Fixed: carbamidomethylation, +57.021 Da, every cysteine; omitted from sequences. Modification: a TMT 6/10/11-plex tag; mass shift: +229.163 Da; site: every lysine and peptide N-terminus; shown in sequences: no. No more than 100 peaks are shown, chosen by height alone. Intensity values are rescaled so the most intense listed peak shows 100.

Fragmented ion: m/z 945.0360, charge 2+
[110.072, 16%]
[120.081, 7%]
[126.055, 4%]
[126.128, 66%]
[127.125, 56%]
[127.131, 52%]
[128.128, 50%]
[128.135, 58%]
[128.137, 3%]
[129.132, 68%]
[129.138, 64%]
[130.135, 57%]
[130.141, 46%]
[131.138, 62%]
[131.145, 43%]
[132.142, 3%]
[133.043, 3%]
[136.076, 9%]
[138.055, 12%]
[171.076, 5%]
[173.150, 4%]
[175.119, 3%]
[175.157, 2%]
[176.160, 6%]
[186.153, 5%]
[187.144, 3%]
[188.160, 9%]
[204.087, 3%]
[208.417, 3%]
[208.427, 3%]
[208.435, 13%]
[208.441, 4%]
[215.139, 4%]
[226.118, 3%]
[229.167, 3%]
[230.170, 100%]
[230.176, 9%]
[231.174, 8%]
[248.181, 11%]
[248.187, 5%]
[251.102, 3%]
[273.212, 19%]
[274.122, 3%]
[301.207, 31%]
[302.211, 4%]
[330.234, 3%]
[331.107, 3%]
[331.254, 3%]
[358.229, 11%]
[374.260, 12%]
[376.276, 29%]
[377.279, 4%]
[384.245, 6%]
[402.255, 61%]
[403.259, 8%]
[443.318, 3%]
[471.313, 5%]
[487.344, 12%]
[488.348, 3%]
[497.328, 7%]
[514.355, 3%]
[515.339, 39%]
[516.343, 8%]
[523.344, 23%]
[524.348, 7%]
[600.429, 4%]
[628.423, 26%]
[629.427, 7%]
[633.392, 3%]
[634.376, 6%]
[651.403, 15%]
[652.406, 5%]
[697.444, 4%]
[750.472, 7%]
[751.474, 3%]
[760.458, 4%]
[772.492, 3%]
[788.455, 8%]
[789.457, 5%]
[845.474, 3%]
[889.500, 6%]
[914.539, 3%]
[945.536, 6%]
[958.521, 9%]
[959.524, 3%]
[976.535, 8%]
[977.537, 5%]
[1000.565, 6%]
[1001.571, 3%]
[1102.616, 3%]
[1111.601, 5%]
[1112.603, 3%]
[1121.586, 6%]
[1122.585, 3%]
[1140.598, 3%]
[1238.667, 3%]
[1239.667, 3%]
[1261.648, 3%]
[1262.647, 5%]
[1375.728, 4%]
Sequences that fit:
- ATILCTSYVQFK, 99%
PTMs: only the fixed ones; Chemical formula: C81[13C]8H143N17[15N]2O23S; Theoretical neutral mass: 1888.0534 Da; Mass error: +2.1 ppm; Explained intensity: 86%; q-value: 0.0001; Protein: Replication protein A 14 kDa subunit (RPA3, P35244); Protein's organism: Homo sapiens; Observed mass: 1888.057 Da
Assigned peaks: [(120.081, "imm F"), (126.128, "tag reporter"), (127.125, "tag reporter"), (127.131, "tag reporter"), (128.128, "tag reporter"), (128.135, "tag reporter"), (128.137, "tag reporter"), (129.132, "tag reporter"), (129.138, "tag reporter"), (130.135, "tag reporter"), (130.141, "tag reporter"), (131.138, "tag reporter"), (131.145, "tag reporter"), (132.142, "tag reporter 13C"), (133.043, "imm C(cam)"), (136.076, "imm Y"), (187.144, "internal TI-CO"), (215.139, "internal TI"), (230.170, "intact tag"), (231.174, "intact tag 13C"), (251.102, "internal SY"), (273.212, "a1"), (274.122, "internal LC"), (301.207, "b1"), (302.211, "b1 13C"), (374.260, "a2"), (376.276, "y1"), (377.279, "y1 13C"), (384.245, "b2-H2O"), (402.255, "b2"), (403.259, "b2 13C"), (487.344, "a3"), (488.348, "a3 13C"), (497.328, "b3-H2O"), (515.339, "b3"), (516.343, "b3 13C"), (523.344, "y2"), (524.348, "y2 13C"), (600.429, "a4"), (628.423, "b4"), (629.427, "b4 13C"), (633.392, "y3-H2O"), (634.376, "y3-NH3"), (651.403, "y3"), (652.406, "y3 13C"), (750.472, "y4"), (751.474, "y4 13C"), (760.458, "a5"), (788.455, "b5"), (789.457, "b5 13C"), (889.500, "b6"), (958.521, "b7-H2O"), (959.524, "b7-H2O 13C"), (976.535, "b7"), (977.537, "b7 13C"), (1000.565, "y6"), (1001.571, "y6 13C"), (1121.586, "b8-H2O"), (1122.585, "b8-H2O 13C"), (1238.667, "b9"), (1239.667, "b9 13C"), (1261.648, "y8")]

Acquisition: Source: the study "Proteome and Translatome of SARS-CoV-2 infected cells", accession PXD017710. Species sampled: Homo sapiens. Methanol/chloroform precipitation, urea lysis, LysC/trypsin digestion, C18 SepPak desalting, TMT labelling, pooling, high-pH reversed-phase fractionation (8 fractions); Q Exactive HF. Enzyme: trypsin. MS instrument: Q Exactive HF | fragmentation: HCD.